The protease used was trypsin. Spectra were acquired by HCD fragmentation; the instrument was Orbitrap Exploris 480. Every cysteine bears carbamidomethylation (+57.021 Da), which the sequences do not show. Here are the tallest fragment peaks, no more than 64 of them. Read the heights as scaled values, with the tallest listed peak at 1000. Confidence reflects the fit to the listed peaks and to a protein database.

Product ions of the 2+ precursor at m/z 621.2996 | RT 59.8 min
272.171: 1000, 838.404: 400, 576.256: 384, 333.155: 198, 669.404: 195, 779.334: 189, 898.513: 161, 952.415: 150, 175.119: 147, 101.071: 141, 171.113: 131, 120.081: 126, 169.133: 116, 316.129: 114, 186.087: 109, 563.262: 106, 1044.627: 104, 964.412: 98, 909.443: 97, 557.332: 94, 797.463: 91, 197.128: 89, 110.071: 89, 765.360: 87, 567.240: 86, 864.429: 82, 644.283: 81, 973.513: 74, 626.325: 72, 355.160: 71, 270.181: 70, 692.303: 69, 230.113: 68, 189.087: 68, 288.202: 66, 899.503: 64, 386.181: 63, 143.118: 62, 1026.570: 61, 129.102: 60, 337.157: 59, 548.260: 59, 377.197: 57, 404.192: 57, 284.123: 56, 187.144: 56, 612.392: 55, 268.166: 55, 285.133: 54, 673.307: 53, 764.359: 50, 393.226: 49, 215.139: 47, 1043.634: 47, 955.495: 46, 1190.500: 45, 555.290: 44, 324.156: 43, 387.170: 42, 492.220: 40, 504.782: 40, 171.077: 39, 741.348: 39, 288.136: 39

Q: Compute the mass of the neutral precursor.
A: First m/z − 1.00728, then × 2: 1240.585 Da.

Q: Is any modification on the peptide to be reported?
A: None to report.

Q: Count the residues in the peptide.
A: Its length is 12 residues.

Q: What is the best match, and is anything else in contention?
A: QGFAPDAAPDPR (0.99)

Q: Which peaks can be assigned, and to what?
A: a1 101.071 | immonium F 120.081 | y1 175.119 | b2 186.087 | y2 272.171 | int(APD) 284.123 | b3-17 316.129 | b3 333.155 | int(APDA) 355.160 | b4-18 386.181 | b4-17 387.170 | b4 404.192 | y11-18^2 548.260 | y5 555.290 | int(PDAAPD) 567.240 | y6 626.325 | y7 741.348 | y8 838.404 | y9 909.443 | b10-18 952.415
Looks chimeric with: ITQTQGPNILR (2+), giving b2 215.139 | y2 288.202 | y6 669.404 | y7 797.463 | y8 898.513 | y9 1026.570